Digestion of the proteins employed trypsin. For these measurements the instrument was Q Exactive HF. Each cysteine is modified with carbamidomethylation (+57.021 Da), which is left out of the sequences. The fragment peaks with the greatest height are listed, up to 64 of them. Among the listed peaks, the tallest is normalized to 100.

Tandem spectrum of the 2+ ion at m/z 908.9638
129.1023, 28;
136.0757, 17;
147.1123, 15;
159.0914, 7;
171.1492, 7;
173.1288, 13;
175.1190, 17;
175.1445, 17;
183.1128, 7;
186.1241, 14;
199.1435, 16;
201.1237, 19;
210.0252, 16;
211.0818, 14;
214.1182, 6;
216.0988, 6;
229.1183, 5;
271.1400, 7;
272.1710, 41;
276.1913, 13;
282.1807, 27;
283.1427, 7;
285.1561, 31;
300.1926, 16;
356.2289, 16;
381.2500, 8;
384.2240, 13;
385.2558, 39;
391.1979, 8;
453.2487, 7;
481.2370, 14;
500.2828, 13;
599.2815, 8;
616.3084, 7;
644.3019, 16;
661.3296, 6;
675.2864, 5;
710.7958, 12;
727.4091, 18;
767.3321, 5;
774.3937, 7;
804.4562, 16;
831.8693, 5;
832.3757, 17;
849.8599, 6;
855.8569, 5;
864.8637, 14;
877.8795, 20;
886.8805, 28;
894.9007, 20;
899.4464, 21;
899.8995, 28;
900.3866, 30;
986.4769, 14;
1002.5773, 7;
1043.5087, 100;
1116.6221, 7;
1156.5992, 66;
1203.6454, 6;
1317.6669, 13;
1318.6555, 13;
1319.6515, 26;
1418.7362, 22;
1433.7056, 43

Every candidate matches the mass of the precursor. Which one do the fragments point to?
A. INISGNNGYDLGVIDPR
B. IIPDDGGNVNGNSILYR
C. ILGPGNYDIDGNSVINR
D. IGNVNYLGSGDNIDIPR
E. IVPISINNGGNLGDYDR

It's D: IGNVNYLGSGDNIDIPR. Count the b and y ions that match: 4 for A, 1 for B, 2 for C, 14 for D and 1 for E.

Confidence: very high
Fragment assignments: immonium Y 136.0757; y1+ 175.1190; int(NV-CO) 186.1241; int(ID-CO) 201.1237; int(NV) 214.1182; int(ID) 229.1183; int(GNV) 271.1400; y2+ 272.1710; b3+ 285.1561; a4+ 356.2289; b4+ 384.2240; y3+ 385.2558; int(NYL) 391.1979; b5-NH3+ 481.2370; y4+ 500.2828; b6-NH3+ 644.3019; b6+ 661.3296; y6+ 727.4091; y8+ 899.4464; y9+ 986.4769; y10+ 1043.5087; y11+ 1156.5992; y12+ 1319.6515; y13+ 1433.7056